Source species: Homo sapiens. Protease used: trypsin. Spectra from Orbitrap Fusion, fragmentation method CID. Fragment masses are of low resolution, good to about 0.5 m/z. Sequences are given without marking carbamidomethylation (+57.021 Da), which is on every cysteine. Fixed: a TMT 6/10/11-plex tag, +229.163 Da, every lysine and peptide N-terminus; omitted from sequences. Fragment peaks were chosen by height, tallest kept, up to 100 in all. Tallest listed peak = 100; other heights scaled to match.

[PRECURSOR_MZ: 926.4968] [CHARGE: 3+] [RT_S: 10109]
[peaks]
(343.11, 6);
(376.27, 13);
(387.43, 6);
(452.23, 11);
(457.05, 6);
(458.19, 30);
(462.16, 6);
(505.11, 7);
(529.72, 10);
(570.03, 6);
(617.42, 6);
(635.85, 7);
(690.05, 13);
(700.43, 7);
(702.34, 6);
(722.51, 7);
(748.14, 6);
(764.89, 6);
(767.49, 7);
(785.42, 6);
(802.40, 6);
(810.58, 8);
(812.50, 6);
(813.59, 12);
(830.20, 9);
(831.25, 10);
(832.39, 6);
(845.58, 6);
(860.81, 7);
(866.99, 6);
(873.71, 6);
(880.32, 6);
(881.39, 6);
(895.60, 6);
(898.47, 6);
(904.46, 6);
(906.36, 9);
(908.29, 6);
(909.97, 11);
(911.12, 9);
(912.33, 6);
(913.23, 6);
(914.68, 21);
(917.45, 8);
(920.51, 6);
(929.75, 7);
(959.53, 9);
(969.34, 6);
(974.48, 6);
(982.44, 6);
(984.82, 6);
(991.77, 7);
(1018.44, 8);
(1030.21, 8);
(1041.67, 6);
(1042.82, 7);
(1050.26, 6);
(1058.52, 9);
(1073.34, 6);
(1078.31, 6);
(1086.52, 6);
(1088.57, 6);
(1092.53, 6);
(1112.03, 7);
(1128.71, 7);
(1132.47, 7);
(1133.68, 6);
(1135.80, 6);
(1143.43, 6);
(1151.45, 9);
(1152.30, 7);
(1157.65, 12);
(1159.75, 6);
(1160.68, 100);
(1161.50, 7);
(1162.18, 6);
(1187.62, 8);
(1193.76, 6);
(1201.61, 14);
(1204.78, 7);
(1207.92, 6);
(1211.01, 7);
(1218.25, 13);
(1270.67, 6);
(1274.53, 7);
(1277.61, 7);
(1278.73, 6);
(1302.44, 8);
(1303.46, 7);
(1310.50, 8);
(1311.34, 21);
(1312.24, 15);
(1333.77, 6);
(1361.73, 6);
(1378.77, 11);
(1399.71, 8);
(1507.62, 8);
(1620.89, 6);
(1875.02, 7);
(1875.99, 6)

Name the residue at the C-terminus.
The residue is lysine (K).

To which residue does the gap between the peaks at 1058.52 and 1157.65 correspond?
The difference is 99.13, which corresponds to valine (V), residue mass 99.07.

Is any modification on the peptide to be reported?
No modifications to list.

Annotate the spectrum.
376.27 y_1, 452.23 y_5²⁺, 458.19 b_2, 529.72 b_7²⁺, 690.05 y_10²⁺, 700.43 b_10²⁺, 702.34 b_4, 831.25 b_13²⁺, 909.97 y_14²⁺, 959.53 b_6, 974.48 y_15²⁺, 1058.52 b_7, 1112.03 y_17²⁺, 1157.65 b_8, 1160.68 y_18²⁺, 1187.62 y_8-NH3, 1201.61 b_19²⁺, 1204.78 y_8, 1218.25 y_19²⁺, 1270.67 b_9, 1361.73 y_10-NH3, 1378.77 y_10, 1399.71 b_10, 1620.89 y_12, 1875.02 b_15, 1875.99 b_15 M+1

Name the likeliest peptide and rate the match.
LDPFQEVVLESSSVDELREK (prob. 0.90)

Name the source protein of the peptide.
Ubiquitin carboxyl-terminal hydrolase 47 (USP47, Q96K76), residues 1239 to 1258.

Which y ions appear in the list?
y1, y5, y8, y10, y12, y14, y15, y17, y18 and y19.

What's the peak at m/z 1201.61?
The peak at m/z 1201.61 belongs to b_19²⁺, i.e. the first 19 residues (LDPFQEVVLESSSVDELRE), charge 2+.